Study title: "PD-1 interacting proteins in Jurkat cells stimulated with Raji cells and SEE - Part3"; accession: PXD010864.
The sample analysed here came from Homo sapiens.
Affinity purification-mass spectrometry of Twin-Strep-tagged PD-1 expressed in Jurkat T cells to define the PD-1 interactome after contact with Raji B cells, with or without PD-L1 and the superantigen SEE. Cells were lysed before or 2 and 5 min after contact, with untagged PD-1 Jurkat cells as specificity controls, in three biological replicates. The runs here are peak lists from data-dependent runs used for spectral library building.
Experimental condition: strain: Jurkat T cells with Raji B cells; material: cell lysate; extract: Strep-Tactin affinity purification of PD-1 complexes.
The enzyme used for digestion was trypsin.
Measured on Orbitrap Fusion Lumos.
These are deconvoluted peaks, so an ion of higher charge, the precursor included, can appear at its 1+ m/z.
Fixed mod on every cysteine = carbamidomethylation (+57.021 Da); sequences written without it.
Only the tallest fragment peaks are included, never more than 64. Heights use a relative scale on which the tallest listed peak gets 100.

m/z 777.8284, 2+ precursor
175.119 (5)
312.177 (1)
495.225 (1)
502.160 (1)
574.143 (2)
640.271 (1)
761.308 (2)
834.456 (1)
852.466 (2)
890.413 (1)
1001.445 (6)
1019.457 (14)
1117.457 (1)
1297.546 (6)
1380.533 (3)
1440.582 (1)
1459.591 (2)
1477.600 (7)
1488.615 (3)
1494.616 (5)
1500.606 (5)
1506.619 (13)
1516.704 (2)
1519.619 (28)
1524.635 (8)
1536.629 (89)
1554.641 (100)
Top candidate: QEYDESGPSIVHR with a calcium ion in place of two protons (+37.947 Da); the site is not settled (40%)
Peak identities: 175.119 = y1, 312.177 = y2, 574.143 = b4, 640.271 = y11-H2O 2+, 834.456 = y8-H2O, 852.466 = y8, 1117.457 = y10-NH3, 1297.546 = y11, 1380.533 = b12, 1554.641 = precursor